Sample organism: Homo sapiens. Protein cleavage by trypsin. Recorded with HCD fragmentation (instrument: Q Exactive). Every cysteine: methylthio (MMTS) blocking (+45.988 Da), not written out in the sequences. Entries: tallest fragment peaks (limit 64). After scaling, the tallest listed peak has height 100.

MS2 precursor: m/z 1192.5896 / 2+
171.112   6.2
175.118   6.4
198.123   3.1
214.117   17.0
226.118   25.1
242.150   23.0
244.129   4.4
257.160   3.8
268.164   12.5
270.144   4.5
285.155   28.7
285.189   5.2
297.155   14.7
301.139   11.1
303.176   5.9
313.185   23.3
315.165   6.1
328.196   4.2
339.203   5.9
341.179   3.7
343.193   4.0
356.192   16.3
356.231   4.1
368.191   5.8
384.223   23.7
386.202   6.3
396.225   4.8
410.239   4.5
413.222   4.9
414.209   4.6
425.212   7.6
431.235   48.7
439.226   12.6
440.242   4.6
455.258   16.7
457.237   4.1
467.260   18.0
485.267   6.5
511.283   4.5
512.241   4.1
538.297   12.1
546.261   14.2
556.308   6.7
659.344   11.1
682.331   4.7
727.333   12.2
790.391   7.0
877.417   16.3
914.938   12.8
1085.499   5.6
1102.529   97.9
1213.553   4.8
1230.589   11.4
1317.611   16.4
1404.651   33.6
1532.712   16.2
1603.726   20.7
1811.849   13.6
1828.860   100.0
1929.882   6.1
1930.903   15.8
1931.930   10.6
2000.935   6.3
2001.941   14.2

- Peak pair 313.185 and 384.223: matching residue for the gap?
  For a gap of 71.038, the match is alanine (A), with residue mass 71.037.

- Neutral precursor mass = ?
  2383.165 Da, from (m/z − 1.00728) × 2.

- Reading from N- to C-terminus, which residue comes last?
  R (arginine).

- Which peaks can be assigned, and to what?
  y1 (175.118) | y2 (303.176) | y3 (431.235) | y4 (546.261) | y5 (659.344) | y6 (790.391) | y7 (877.417) | y9 (1102.529) | y10 (1230.589) | y11 (1317.611) | y12 (1404.651) | y13 (1532.712) | y14 (1603.726) | y16 (1828.860) | y16^2+ (914.938) | y17 (1929.882) | y18 (2000.935) | b2 (171.112) | b3 (242.150) | b4 (313.185) | b5 (384.223) | b6 (455.258) | b7 (556.308) | y3-H2O (413.222) | y3-NH3 (414.209) | y9-NH3 (1085.499) | y10-NH3 (1213.553) | y16-NH3 (1811.849) | b7-H2O (538.297) | a5 (356.231) | internal PQ-CO (198.123) | internal AAA (214.117) | internal PQ (226.118) | internal AAT (244.129) | internal ATP (270.144) | internal AAAA (285.155) | internal PQA (297.155) | internal AAAT (315.165) | internal AATP (341.179) | internal PQAQ (425.212) | y18 isotope (2001.941)

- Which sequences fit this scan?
  AVAAAATPQAQSSQPQSMLDQQR
Assignment confidence: firm
Alternative assignments: none in contention

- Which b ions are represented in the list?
  b2, b3, b4, b5, b6 and b7.

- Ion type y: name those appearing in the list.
  y1, y2, y3, y4, y5, y6, y7, y9, y10, y11, y12, y13, y14, y16, y17 and y18.

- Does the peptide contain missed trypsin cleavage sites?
  None.